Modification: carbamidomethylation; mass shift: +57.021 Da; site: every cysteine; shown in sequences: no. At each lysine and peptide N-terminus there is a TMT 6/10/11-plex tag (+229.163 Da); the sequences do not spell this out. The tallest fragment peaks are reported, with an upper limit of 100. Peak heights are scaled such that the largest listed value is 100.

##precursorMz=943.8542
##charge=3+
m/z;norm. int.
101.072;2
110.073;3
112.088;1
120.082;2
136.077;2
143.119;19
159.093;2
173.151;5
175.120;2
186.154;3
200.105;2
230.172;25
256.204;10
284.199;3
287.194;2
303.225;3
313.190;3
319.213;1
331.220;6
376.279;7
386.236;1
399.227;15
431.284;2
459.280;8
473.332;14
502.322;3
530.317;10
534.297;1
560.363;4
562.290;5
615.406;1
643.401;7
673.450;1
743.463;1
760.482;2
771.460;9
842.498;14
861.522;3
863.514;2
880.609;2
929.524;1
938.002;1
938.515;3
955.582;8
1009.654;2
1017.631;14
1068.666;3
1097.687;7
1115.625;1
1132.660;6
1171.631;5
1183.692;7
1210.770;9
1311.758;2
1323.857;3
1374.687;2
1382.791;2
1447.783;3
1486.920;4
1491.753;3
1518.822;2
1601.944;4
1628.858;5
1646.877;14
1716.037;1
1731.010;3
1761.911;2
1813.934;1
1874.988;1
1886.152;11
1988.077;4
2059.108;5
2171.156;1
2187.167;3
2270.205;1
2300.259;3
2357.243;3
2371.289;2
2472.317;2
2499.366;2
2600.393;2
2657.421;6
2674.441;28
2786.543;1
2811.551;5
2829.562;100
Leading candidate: TQALQALIDQAWEDRTSLSPK, 99%
Molecular formula: C119[13C]8H207N31[15N]2O39; Theoretical neutral mass: 2828.5438 Da; Explained intensity: 63%; Cleavages seen: 19 of 20; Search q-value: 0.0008; Species: Cupriavidus necator; Neutral mass: 2828.541 Da
Peak assignments: y1+ 376.279, y2+ 473.332, y3+ 560.363, y4+ 673.450, y5+ 760.482, y6+ 861.522, y7+ 1017.631, y8+ 1132.660, y10+ 1447.783, y11+ 1518.822, y12+ 1646.877, y13+ 1761.911, y14+ 1874.988, y14++ 938.002, y15+ 1988.077, y16+ 2059.108, y17+ 2187.167, y18+ 2300.259, y19+ 2371.289, y20+ 2499.366, b1+ 331.220, b2+ 459.280, b3+ 530.317, b4+ 643.401, b5+ 771.460, b6+ 842.498, b7+ 955.582, b8+ 1068.666, b9+ 1183.692, b10+ 1311.758, b11+ 1382.791, b18+ 2270.205, b19+ 2357.243, y5-NH3+ 743.463, y8-NH3+ 1115.625, y12-H2O+ 1628.858, a1+ 303.225, a2+ 431.284, a3+ 502.322, a4+ 615.406, precursor+ 2829.562, int(QAL) 313.190, Q immonium 101.072, R-NH3 immonium 112.088, W immonium 159.093, whole tag 230.172

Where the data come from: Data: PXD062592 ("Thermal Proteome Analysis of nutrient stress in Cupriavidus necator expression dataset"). The sample material stems from Cupriavidus necator H16. Protease for the digest: trypsin. Instrument: Q Exactive. Processing: isotope clusters collapsed and converted to charge 1; other peaks left as measured.